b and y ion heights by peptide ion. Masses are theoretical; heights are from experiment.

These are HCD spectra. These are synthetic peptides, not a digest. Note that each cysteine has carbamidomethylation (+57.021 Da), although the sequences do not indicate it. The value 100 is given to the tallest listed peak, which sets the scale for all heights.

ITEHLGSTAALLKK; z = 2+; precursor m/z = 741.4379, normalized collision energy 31
147.1128 : 21 y1,
215.1390 : 7 b2,
275.2078 : 43 y2,
388.2918 : 22 y3,
455.7351 : 2 b9^2+,
481.2405 : 53 b4,
491.2536 : 7 b10^2+,
501.3759 : 10 y4,
547.7957 : 4 b11^2+,
569.8508 : 60 y11^2+,
572.4130 : 6 y5,
594.3246 : 50 b5,
634.3721 : 28 y12^2+,
643.4501 : 4 y6,
651.3461 : 7 b6,
668.3852 : 2 b13^2+,
684.8959 : 33 y13^2+,
738.3781 : 6 b7,
744.4978 : 8 y7,
831.5298 : 9 y8,
839.4258 : 4 b8,
888.5513 : 100 y9,
910.4629 : 10 b9,
981.5000 : 39 b10,
1001.6354 : 49 y10,
1094.5841 : 37 b11,
1138.6942 : 11 y11,
1207.6681 : 23 b12,
1267.7368 : 5 y12,
1335.7631 : 4 b13

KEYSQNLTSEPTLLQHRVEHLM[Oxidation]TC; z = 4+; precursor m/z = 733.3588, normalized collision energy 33
179.0485 : 87 y1,
258.1448 : 11 b2,
280.0962 : 39 y2,
318.6530 : 3 b5^2+,
375.6745 : 24 b6^2+,
421.2082 : 23 b3,
427.1316 : 13 y3,
432.2165 : 17 b7^2+,
482.7404 : 30 b8^2+,
508.2402 : 20 b4,
526.2563 : 6 b9^2+,
540.2156 : 6 y4,
584.2958 : 16 y14^3+,
636.2988 : 32 b5,
677.2745 : 18 y5,
720.3477 : 14 y11^2+,
750.3417 : 96 b6,
776.8898 : 12 y12^2+,
806.3171 : 5 y6,
827.4136 : 13 y13^2+,
835.4346 : 21 b21^3+,
863.4258 : 29 b7,
866.9412 : 16 b15^2+,
875.9400 : 100 y14^2+,
940.4613 : 6 y15^2+,
964.4734 : 10 b8,
983.9773 : 30 y16^2+,
1034.5011 : 28 y17^2+,
1051.5055 : 6 b9,
1061.4867 : 6 y8,
1180.5481 : 5 b10,
1198.5455 : 8 y9

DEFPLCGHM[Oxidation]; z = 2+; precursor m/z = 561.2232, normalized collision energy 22
166.0532 : 2 y1,
245.0768 : 63 b2,
303.1122 : 1 y2,
317.1278 : 1 y5^2+,
360.1336 : 5 y3,
365.6542 : 36 y6^2+,
392.1452 : 21 b3,
439.1884 : 54 y7^2+,
489.1980 : 2 b4,
503.7097 : 1 y8^2+,
520.1642 : 7 y4,
602.2820 : 1 b5,
633.2484 : 5 y5,
730.3011 : 100 y6,
762.3127 : 2 b6,
877.3695 : 16 y7,
956.3931 : 1 b8

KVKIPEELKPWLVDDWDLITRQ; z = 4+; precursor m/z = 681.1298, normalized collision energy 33
147.0764 : 3 y1,
228.1707 : 8 b2,
259.1583 : 5 y4^2+,
283.7049 : 1 b5^2+,
303.1775 : 12 y2,
315.7003 : 4 y5^2+,
348.2262 : 2 b6^2+,
356.2656 : 8 b3,
373.2138 : 1 y6^2+,
404.2252 : 98 y3,
412.7475 : 2 b7^2+,
450.2711 : 1 b11^3+,
466.2534 : 2 y7^2+,
469.3497 : 29 b4,
487.9658 : 5 b12^3+,
517.3093 : 100 y4,
520.9886 : 3 b13^3+,
533.3370 : 4 b9^2+,
559.3309 : 4 b14^3+,
566.4025 : 1 b5,
581.8633 : 1 b10^2+,
597.6732 : 8 b15^3+,
630.3933 : 52 y5,
659.6996 : 2 b16^3+,
674.9030 : 5 b11^2+,
695.4450 : 2 b6,
698.0420 : 3 b17^3+,
731.4450 : 14 b12^2+,
745.4203 : 48 y6,
780.9792 : 10 b13^2+,
824.4876 : 3 b7,
838.4927 : 8 b14^2+,
896.0062 : 26 b15^2+,
931.4996 : 4 y7,
937.5717 : 5 b8,
989.0458 : 2 b16^2+,
1046.5593 : 22 b17^2+,
1065.6666 : 4 b9,
1103.1013 : 4 b18^2+,
1161.5535 : 4 y9,
1260.6219 : 1 y10

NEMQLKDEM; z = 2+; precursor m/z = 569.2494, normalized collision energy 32
150.0583 : 53 y1,
244.0928 : 100 b2,
375.1333 : 33 b3,
503.1919 : 17 b4,
522.2228 : 70 y4,
635.3069 : 61 y5,
763.3655 : 23 y6,
859.3978 : 21 b7,
894.4059 : 56 y7,
988.4404 : 14 b8